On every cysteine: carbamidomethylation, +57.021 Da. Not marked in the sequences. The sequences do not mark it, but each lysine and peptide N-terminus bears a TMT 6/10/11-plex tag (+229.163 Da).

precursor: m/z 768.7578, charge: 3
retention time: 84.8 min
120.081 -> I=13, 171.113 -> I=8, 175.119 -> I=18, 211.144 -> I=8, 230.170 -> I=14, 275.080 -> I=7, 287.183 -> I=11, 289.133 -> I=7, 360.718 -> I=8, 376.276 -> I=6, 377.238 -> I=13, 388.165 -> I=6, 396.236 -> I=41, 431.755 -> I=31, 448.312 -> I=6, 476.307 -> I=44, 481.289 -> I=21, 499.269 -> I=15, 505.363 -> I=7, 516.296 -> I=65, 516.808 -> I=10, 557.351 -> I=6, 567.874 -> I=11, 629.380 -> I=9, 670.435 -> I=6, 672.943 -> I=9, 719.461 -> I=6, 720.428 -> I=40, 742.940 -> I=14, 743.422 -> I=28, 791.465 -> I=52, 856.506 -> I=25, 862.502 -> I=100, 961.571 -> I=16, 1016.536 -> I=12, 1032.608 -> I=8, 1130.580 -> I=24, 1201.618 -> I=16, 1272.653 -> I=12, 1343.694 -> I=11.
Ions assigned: b6 = 862.502 | y4 = 516.296 | b5 = 791.465 | b2 = 476.307 | b4 = 720.428 | y6 = 743.422 | y7 = 856.506 | y9 = 1130.580 | y1 = 175.119 | b7 = 961.571 | y10 = 1201.618 | y4-NH3 = 499.269 | whole tag = 230.170 | F immonium = 120.081 | b1 = 377.238 | y11 = 1272.653 | y8 = 1016.536 | y12 = 1343.694 | y5 = 629.380 | b8 = 1032.608 | int. AV = 171.113 | int. IP = 211.144 | y2-NH3 = 289.133 | int. NC = 275.080 | int. NCI = 388.165 | a2 = 448.312
Peptide matches:
* FVPFAAVAAANCINIPLMR (99%)
Molecular formula: C103[13C]4H171N26[15N]O25S2 | Calculated monoisotopic mass: 2303.2485 Da | Share of listed intensity explained: 76% | Bond coverage: 15 of 18

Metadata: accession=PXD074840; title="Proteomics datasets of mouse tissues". organism=Mus musculus. The sample: strain: C57BL/6N; sex: male and female mixed in TMT set. The protease used was trypsin. Note that the data were acquired on Orbitrap Exploris 240 with HCD fragmentation.